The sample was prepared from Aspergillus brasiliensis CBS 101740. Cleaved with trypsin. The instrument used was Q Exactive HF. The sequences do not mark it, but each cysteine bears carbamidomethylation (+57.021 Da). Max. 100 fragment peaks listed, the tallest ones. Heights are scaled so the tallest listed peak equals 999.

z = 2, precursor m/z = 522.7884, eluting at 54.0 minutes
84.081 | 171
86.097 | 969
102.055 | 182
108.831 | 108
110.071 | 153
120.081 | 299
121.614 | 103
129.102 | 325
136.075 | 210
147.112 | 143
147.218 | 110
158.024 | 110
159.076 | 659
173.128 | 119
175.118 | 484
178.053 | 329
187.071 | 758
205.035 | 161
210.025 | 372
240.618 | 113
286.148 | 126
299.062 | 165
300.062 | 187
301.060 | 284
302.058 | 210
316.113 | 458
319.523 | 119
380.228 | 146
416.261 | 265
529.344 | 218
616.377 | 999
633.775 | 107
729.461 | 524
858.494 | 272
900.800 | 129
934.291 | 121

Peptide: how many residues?
A total of 9 residues.

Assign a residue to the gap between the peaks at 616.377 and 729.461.
Difference 113.084, in line with leucine or isoleucine (L/I) (residue mass 113.084).

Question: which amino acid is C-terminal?
Arginine, R.

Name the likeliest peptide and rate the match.
DAELSLLQR
Estimated confidence: confident, 99%

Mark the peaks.
616.377  y5
86.097  imm. L/I
187.071  b2
159.076  a2
729.461  y6
175.118  y1
316.113  b3
416.261  y3
529.344  y4
102.055  imm. E
286.148  y2-NH3

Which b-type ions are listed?
b2 and b3.